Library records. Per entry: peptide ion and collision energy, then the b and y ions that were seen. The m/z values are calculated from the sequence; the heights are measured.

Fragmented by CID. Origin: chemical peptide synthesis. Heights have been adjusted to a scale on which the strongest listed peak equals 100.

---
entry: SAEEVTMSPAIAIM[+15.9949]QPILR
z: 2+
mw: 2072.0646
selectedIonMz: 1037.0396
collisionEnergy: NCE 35
masses: [288.119,288.203,401.287,417.162,498.340,516.230,571.342,617.278,619.868,626.398,663.384,728.904,748.318,773.434,779.428,828.962,835.350,886.518,893.484,932.403,957.555,993.524,1003.440,1070.639,1116.524,1141.676,1187.561,1238.729,1300.645,1325.761,1447.681,1456.802,1557.849,1575.739,1656.918,1672.792,1785.876,1785.960,1898.960]
heights: [1,1,1,2,15,5,1,5,1,7,1,1,6,26,1,2,22,23,4,1,55,4,5,11,15,3,8,100,8,69,4,12,17,7,1,1,2,2,5]
assignment: ["b_3","y_2","y_3","b_4","y_4","b_5","y_10++","b_6","y_11++","y_5","y_12++","y_13++","b_7","y_6","y_14++","y_15++","b_8","y_7","y_16++","b_9","y_8","y_18++","b_10","y_9","b_11","y_10","b_12","y_11","b_13","y_12","b_14","y_13","y_14","b_15","y_15","b_16","b_17","y_16","b_18"]

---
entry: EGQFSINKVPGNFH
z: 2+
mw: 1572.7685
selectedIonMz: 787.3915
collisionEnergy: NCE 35
masses: [303.145,315.130,417.188,462.198,474.210,513.280,549.230,556.796,571.262,579.301,630.330,636.323,662.314,670.331,694.359,709.857,722.870,776.357,798.426,904.452,912.469,1003.521,1025.553,1100.573,1112.585,1157.595,1259.653,1271.638,1418.706,1444.733]
heights: [3,1,3,1,3,3,1,1,100,1,4,1,1,11,3,2,8,1,2,7,13,64,5,2,8,1,2,4,9,1]
assignment: ["y_2","b_3","y_3","b_4","y_4","y_9++","b_5","y_10++","y_5","b_11++","y_11++","b_12++","b_6","y_6","y_12++","b_13++","y_13++","b_7","y_7","b_8","y_8","b_9","y_9","b_10","y_10","b_11","y_11","b_12","b_13","y_13"]

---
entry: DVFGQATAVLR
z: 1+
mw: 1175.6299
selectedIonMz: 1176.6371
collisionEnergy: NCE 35
masses: [362.171,387.271,419.193,458.309,547.251,559.356,618.288,630.393,719.336,758.452,790.373,815.473,889.441,962.542,1002.525,1061.610]
heights: [1,2,1,2,1,2,2,2,1,1,2,2,3,3,1,100]
assignment: ["b_3","y_3","b_4","y_4","b_5","y_5","b_6","y_6","b_7","y_7","b_8","y_8","b_9","y_9","b_10","y_10"]

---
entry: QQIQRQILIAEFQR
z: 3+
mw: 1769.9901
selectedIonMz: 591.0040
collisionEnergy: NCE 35
masses: [175.119,225.627,257.124,290.148,303.178,325.666,327.688,370.208,382.208,391.717,438.751,448.259,450.246,498.267,504.801,559.322,561.343,579.289,596.862,637.372,650.326,654.368,661.383,701.402,734.917,757.944,763.410,782.427,798.946,821.973,876.494,895.511,989.578,1008.595,1117.636,1121.679,1192.716,1273.738,1321.759]
heights: [2,1,2,1,5,4,3,4,15,5,4,28,29,3,60,3,46,100,5,10,87,2,16,14,5,33,81,2,9,3,37,4,2,3,1,1,1,1,1]
assignment: ["y_1","y_3++","b_2","y_4++","y_2","y_5++","b_5++","b_3","y_6++","b_6++","y_7++","b_7++","y_3","b_4","b_8++","y_9++","b_9++","y_4","b_10++","y_10++","y_5","b_5","b_11++","y_11++","b_12++","y_12++","y_6","b_6","b_13++","y_13++","y_7","b_7","y_8","b_8","y_9","b_9","b_10","y_10","b_11"]

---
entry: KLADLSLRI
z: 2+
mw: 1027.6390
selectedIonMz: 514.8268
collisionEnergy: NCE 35
masses: [242.186,271.171,288.203,301.205,313.223,371.229,394.237,401.287,428.250,449.279,450.779,488.319,541.334,601.403,628.366,716.430,741.451,787.467,897.552,900.551]
heights: [11,2,2,1,4,2,1,9,24,25,2,24,4,55,2,27,2,100,2,64]
assignment: ["b_2","b_5++","y_2","y_5++","b_3","b_7++","y_7++","y_3","b_4","b_8++","y_8++","y_4","b_5","y_5","b_6","y_6","b_7","y_7","b_8","y_8"]

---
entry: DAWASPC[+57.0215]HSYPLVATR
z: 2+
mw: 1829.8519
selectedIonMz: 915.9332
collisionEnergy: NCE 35
masses: [276.167,347.204,373.151,444.188,446.272,522.285,531.220,559.356,588.232,602.301,628.273,650.827,656.409,694.343,729.862,742.835,778.354,788.303,819.472,822.901,858.420,906.504,925.362,1012.394,1043.563,1175.458,1203.594,1272.510,1300.647,1385.594,1387.679,1458.716,1484.663,1555.700,1644.795,1656.748,1715.832]
heights: [2,11,10,10,6,12,12,2,1,9,2,35,63,49,26,3,1,4,29,34,56,71,5,12,25,24,8,1,100,10,26,9,15,2,1,3,1]
assignment: ["y_2","y_3","b_3","b_4","y_4","y_9++","b_5","y_5","b_10++","y_10++","b_6","y_11++","y_6","y_12++","y_13++","b_13++","b_14++","b_7","y_7","y_14++","y_15++","y_8","b_8","b_9","y_9","b_10","y_10","b_11","y_11","b_12","y_12","y_13","b_13","b_14","y_14","b_15","y_15"]

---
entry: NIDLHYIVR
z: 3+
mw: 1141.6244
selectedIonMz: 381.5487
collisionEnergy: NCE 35
masses: [137.597,175.119,194.139,228.134,274.187,275.671,297.156,343.161,344.200,387.271,400.742,435.229,456.245,458.256,484.764,514.798,550.335,593.304,687.394]
heights: [1,1,1,9,2,1,1,2,3,1,5,1,1,100,1,8,1,1,1]
assignment: ["y_2++","y_1","y_3++","b_2","y_2","y_4++","b_5++","b_3","y_5++","y_3","y_6++","b_7++","b_4","y_7++","b_8++","y_8++","y_4","b_5","y_5"]

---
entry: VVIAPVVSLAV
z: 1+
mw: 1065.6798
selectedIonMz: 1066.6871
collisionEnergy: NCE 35
masses: [312.228,383.265,389.239,480.318,488.308,579.386,678.455,684.429,755.466,765.487,868.550,878.571,949.608,967.619]
heights: [1,2,1,3,1,7,14,17,11,19,3,53,100,1]
assignment: ["b_3","b_4","y_4","b_5","y_5","b_6","b_7","y_7","y_8","b_8","y_9","b_9","b_10","y_10"]

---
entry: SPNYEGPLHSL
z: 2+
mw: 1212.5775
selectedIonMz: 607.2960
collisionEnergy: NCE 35
masses: [185.092,219.134,283.668,299.135,312.179,356.193,458.232,462.198,469.277,498.233,515.254,541.749,563.780,566.330,591.241,623.351,648.262,745.315,752.394,858.399,915.457,995.458,1029.500,1082.490,1126.553]
heights: [7,6,1,9,1,19,5,34,3,47,23,50,55,40,59,100,13,1,82,15,41,12,27,1,1]
assignment: ["b_2","y_2","y_5++","b_3","y_6++","y_3","y_8++","b_4","y_4","b_9++","y_9++","b_10++","y_10++","y_5","b_5","y_6","b_6","b_7","y_7","b_8","y_8","b_9","y_9","b_10","y_10"]

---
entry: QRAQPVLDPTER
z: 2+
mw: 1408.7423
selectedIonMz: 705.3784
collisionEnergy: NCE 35
masses: [285.167,304.162,356.204,397.238,405.209,415.224,454.751,484.263,502.262,503.277,617.289,618.323,641.349,680.384,730.373,793.468,829.441,908.495,926.494,1005.548,1054.553,1106.595,1125.590,1235.638,1281.691]
heights: [1,1,1,1,1,1,1,5,100,19,1,1,3,1,1,1,1,93,3,1,1,1,2,3,1]
assignment: ["b_2","y_2","b_3","b_7++","y_3","y_7++","b_8++","b_4","y_4","b_9++","y_5","b_11++","y_11++","b_6","y_6","b_7","y_7","b_8","y_8","b_9","y_9","b_10","y_10","b_11","y_11"]

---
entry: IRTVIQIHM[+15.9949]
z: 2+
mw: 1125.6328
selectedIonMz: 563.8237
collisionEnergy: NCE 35
masses: [166.053,270.192,272.631,303.112,329.173,356.229,371.240,412.771,416.196,429.231,470.309,481.301,507.282,544.255,583.393,657.339,711.451,756.407,824.535,857.455,961.594,1013.556]
heights: [7,6,1,32,2,4,2,7,14,1,7,97,3,9,23,6,32,2,100,6,28,1]
assignment: ["y_1","b_2","y_4++","y_2","y_5++","b_6++","b_3","b_7++","y_3","y_7++","b_4","b_8++","y_8++","y_4","b_5","y_5","b_6","y_6","b_7","y_7","b_8","y_8"]

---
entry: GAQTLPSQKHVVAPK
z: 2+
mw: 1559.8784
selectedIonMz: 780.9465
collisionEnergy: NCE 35
masses: [244.166,257.124,315.203,358.172,414.271,456.251,471.256,497.296,513.340,545.822,568.309,574.315,602.364,623.849,650.398,655.341,659.367,707.894,716.917,752.436,906.552,911.495,1048.553,1090.637,1147.622,1203.721,1246.690,1304.769,1317.727,1414.780]
heights: [13,3,10,2,5,1,5,2,6,4,2,3,5,4,17,1,15,9,30,14,1,3,1,100,4,1,16,4,20,1]
assignment: ["y_2","b_3","y_3","b_4","y_4","b_9++","b_5","y_9++","y_5","y_10++","b_6","b_11++","y_11++","b_12++","y_6","b_7","b_13++","b_14++","y_13++","y_14++","y_8","b_9","b_10","y_10","b_11","y_11","b_12","y_12","b_13","b_14"]